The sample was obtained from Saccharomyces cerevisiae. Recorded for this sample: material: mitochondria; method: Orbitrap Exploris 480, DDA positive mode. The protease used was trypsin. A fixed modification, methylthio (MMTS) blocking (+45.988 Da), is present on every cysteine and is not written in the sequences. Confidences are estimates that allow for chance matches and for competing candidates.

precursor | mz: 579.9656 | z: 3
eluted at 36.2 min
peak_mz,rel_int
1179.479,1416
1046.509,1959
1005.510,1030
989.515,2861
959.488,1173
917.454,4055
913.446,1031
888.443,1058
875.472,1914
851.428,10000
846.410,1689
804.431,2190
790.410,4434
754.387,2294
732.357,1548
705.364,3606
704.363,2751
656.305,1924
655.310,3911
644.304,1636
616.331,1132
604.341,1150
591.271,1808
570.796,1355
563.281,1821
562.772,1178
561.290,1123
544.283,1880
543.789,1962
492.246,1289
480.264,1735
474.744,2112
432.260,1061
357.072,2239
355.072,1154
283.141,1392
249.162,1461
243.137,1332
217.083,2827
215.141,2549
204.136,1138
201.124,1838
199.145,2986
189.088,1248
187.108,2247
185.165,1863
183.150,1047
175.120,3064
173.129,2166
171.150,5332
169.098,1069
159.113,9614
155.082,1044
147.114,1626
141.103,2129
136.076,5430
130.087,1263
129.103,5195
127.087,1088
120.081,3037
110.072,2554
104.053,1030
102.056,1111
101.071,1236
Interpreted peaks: 175.120 y1 +R, 492.246 y4 +TTD, 655.310 y5 +Y, 754.387 y6 +V, 851.428 y7 +P, 474.744 y8^2 +P, 1005.510 y9 +G, 790.410 b7, 543.789 y10-18^2, 544.283 y10-17^2, 136.076 imm. Y
Best candidate: NLKDYVGPPVYTTDR [99%]
Calculated mass: 1736.8733 Da | Precursor mass error: +0.9 ppm | Bond coverage: 7 of 14 | Protein: Lon protease homolog, mitochondrial (PIM1, P36775) | Position in protein: 905-919 | Protein's organism: Saccharomyces cerevisiae | Measured neutral mass: 1736.875 Da | Residues the ladder does not order: N1-V6, T12-D14